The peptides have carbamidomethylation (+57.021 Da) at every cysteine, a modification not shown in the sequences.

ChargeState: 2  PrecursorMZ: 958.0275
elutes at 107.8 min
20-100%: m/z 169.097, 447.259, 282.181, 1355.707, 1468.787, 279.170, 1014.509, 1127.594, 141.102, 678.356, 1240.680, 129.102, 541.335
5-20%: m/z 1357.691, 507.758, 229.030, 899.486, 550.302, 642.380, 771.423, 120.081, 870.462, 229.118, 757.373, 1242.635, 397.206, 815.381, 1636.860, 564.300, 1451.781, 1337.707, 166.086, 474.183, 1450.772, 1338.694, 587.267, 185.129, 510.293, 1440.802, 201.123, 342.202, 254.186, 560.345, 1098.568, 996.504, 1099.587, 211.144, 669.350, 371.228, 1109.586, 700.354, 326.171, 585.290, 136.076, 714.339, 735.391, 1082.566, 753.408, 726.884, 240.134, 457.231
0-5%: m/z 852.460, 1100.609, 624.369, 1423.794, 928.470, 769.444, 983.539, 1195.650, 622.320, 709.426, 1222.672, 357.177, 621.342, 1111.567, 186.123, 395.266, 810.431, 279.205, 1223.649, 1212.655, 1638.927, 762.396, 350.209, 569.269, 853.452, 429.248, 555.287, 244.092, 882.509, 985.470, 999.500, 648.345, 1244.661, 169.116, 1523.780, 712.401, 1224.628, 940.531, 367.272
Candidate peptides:
1. KELGLTEQDIIDLPALF, probability 99%
Mods: none
Molecular formula: C88H143N19O28
Calculated monoisotopic mass: 1914.0350 Da
Error: +2.8 ppm
Explained intensity: 77%
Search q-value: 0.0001
Protein: Protein-arginine deiminase type-2 (PADI2, Q9Y2J8)
Protein positions: 557-573
Protein's organism: Homo sapiens
Neutral mass: 1914.040 Da
Order not shown by the fragments: K1-L3, G4-L5
Peak assignments: 120.081 [imm. F]; 141.102 [internal PA-CO]; 166.086 [y1]; 169.097 [internal PA]; 185.129 [internal AL]; 201.123 [internal DI-CO]; 211.144 [internal LP]; 229.118 [internal DI]; 240.134 [b2-H2O]; 244.092 [internal QD]; 279.170 [y2]; 282.181 [internal LPA]; 326.171 [internal DLP]; 342.202 [internal DII]; 350.209 [y3]; 357.177 [internal QDI]; 371.228 [b3]; 395.266 [internal LPAL]; 397.206 [internal DLPA]; 429.248 [y4-H2O]; 447.259 [y4]; 457.231 [internal DIID]; 474.183 [internal TEQD]; 507.758 [b9²⁺]; 541.335 [b5]; 555.287 [b10-H2O²⁺]; 560.345 [y5]; 564.300 [b10²⁺]; 624.369 [b6-H2O]; 642.380 [b6]; 669.350 [b12-H2O²⁺]; 678.356 [b12²⁺]; 753.408 [b7-H2O]; 771.423 [b7]; 810.431 [b15-NH3²⁺]; 899.486 [b8]; 996.504 [b9-H2O]; 1014.509 [b9]; 1109.586 [b10-H2O]; 1127.594 [b10]; 1222.672 [b11-H2O]; 1223.649 [b11-NH3]; 1240.680 [b11]; 1337.707 [b12-H2O]; 1355.707 [b12]; 1357.691 [y12-NH3]; 1440.802 [a13]; 1450.772 [b13-H2O]; 1451.781 [b13-H2O isotope]; 1468.787 [b13]; 1636.860 [b15]

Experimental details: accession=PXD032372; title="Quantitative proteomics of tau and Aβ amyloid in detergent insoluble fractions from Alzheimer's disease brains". Biological source: Homo sapiens. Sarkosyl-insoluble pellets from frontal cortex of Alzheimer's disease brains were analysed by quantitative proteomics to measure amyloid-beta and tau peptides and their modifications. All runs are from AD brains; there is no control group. Digestion enzyme: Lys-N. Spectra were recorded on Orbitrap Eclipse using HCD fragmentation.